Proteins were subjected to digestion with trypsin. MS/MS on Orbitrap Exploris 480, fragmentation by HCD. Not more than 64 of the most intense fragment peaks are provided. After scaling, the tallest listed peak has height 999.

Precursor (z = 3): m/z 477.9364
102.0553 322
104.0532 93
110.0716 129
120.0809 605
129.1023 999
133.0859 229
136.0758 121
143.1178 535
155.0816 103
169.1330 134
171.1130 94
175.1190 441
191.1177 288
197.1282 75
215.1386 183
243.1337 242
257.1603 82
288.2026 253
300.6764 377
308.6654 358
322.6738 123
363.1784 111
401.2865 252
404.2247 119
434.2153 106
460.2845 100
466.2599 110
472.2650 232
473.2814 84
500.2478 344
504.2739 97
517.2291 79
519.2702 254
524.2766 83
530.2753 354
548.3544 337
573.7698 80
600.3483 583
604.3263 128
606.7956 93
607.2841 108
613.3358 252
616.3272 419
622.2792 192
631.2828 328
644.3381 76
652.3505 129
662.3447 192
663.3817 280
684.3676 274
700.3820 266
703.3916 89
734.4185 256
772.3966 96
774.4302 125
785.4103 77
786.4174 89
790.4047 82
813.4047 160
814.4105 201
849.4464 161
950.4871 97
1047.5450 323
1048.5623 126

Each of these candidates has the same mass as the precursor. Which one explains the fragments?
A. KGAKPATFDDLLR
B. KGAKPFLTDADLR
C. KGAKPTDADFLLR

C = KGAKPTDADFLLR.

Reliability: near certain
Fragment annotation:
120.0809	b3-H2O^2
175.1190	y1
257.1603	b3
288.2026	y2
401.2865	y3
434.2153	b9-NH3^2
472.2650	prec-NH3^3
524.2766	y9^2
548.3544	y4
652.3505	y12^2
663.3817	y5
734.4185	y6
849.4464	y7
950.4871	y8
1047.5450	y9
Apparently also in the isolation window: AFGEDHAVMGGLAR (3+, m/z 477.57): y5 473.2814, y6 604.3263, y7 703.3916, y8 774.4302